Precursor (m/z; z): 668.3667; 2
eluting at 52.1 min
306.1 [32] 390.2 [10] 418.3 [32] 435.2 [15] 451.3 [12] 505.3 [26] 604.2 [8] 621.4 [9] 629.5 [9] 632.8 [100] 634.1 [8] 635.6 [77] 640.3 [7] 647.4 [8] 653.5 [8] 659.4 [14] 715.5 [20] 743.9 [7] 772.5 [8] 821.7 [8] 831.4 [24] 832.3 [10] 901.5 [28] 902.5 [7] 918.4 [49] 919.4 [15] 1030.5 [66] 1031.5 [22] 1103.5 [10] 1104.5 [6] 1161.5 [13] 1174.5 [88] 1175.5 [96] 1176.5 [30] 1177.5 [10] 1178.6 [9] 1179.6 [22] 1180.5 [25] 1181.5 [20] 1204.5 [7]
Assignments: [(306.1, "y2"), (390.2, "a1"), (418.3, "b1"), (435.2, "y3"), (505.3, "b2"), (604.2, "y5-NH3"), (659.4, "parent-H2O^2"), (715.5, "b4"), (772.5, "b5"), (831.4, "y7"), (832.3, "y7 isotope"), (901.5, "b6"), (902.5, "b6 isotope"), (918.4, "y8"), (919.4, "y8 isotope"), (1030.5, "b7"), (1031.5, "b7 isotope"), (1161.5, "b8")]
Ranked matches:
1. (tmtpro)-LSPLGEEMR: near certain
PTMs: a TMTpro tag on the N-terminus | Precursor error: -0.0 ppm | Protein's organism: Homo sapiens | Precursor neutral mass: 1334.719 Da

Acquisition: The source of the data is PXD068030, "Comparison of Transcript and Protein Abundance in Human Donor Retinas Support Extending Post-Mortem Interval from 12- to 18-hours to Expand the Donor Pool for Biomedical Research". Sample organism: Homo sapiens. Sample details: material: retina (macular punch inferior to fovea); mixed in multiplex: post-mortem interval 12 h and 18 h, 7 donors; fraction: high pH fraction 22% acetonitrile. enzyme=trypsin. Peptides were fragmented with CID and the spectra were recorded on Orbitrap Eclipse. The fragment scans are low resolution (about ±0.5 m/z).